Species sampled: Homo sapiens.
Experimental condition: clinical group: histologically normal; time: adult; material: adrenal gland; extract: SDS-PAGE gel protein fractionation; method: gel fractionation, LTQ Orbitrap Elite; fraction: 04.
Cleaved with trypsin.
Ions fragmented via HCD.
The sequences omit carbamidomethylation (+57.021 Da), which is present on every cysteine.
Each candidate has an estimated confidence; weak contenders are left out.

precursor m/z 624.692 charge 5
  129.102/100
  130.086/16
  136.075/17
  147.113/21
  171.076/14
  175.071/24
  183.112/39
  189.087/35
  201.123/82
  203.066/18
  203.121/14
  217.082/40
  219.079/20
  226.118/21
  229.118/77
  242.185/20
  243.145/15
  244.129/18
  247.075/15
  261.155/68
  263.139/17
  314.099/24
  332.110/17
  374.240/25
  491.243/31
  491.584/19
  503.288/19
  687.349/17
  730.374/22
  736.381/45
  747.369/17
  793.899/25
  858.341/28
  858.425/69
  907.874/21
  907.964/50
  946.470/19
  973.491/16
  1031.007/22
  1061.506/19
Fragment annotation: 129.102 = y1-H2O; 130.086 = y1-NH3; 136.075 = immonium Y; 147.113 = y1; 201.123 = a2; 229.118 = b2; 243.145 = y2-H2O; 244.129 = y2-NH3; 261.155 = y2; 314.099 = DSE-H2O internal; 332.110 = DSE internal; 374.240 = y3; 491.243 = y11+++
Candidate peptides:
1) LDSELKNMQDMVEDYRNKYEDEINK, 0.90
Modifications: none; Formula: C131H207N35O49S2; Calculated monoisotopic mass: 3118.4223 Da; Backbone bonds with an ion: 5 of 24; Species: Homo sapiens; Observed mass: 3118.424 Da